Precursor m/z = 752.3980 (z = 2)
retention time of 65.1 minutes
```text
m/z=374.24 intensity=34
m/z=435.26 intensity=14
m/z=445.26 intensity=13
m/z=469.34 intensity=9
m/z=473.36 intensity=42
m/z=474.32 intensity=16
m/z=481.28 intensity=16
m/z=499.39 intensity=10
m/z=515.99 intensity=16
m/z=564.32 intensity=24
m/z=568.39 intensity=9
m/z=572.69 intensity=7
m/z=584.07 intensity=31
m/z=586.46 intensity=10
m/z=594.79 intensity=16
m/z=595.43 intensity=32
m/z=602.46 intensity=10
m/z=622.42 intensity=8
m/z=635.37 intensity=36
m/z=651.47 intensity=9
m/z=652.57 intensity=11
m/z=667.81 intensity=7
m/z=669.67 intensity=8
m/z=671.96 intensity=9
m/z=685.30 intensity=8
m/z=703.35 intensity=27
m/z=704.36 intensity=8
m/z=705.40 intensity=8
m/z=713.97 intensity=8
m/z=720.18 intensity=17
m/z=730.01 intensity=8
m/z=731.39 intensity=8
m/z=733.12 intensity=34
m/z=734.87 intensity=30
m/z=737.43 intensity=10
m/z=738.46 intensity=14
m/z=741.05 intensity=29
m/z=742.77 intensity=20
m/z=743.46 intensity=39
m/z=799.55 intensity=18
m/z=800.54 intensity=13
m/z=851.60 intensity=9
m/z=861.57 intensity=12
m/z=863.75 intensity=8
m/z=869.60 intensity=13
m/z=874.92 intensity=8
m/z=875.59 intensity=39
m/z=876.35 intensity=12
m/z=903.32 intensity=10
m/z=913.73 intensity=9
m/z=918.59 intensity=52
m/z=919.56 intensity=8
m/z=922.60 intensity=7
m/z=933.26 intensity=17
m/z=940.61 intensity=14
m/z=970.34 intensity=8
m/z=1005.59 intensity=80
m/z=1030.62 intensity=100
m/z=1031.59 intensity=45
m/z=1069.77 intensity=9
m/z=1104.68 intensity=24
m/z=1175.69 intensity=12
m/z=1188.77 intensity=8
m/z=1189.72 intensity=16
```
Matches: {"LGSAAVSGLLAEMER": 0.99}
Formula: C63H110N18O22S | Mass error: +3.4 ppm | Intensity explained: 35% | Cleavages seen: 8 of 14 | Protein match: Pyridine nucleotide-disulfide oxidoreductase (BAE27_15870, A0A1E7YIQ5) | Location: 197-211 | Taxon: Acidithiobacillus caldus | Neutral mass: 1502.781 Da
Fragment ions:
435.26  y3 +MER
564.32  y4 +E
635.37  y5 +A
861.57  y7 +LL
918.59  y8 +G
1005.59  y9 +S
1104.68  y10 +V
1175.69  y11 +A
499.39  b6
586.46  b7 +S
869.60  b10 +GLL
940.61  b11 +A
1069.77  b12 +E
731.39  y6-NH3
481.28  b6-H2O
568.39  b7-H2O
738.46  b9-H2O
851.60  b10-H2O
922.60  b11-H2O
743.46  precursor-H2O²⁺
919.56  y8+i

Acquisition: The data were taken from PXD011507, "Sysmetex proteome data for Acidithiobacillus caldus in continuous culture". The material is from Acidithiobacillus caldus. Reference proteome of the acidophilic sulfur-oxidising bacterium Acidithiobacillus caldus grown axenically in continuous culture, part of a biomining project studying planktonic and biofilm cells of single and mixed acidophile cultures on chalcopyrite. Recorded for this sample: strain: DSM 8584; genome: GCF_000175575.2; setting: axenic continuous culture, 38 °C; medium: Mackintosh basal salt medium with 5 mM potassium tetrathionate, pH 2.0. The digest was prepared with trypsin. How were the spectra acquired? On LTQ Orbitrap Elite, using CID. The fragment scans are low resolution (about ±0.5 m/z).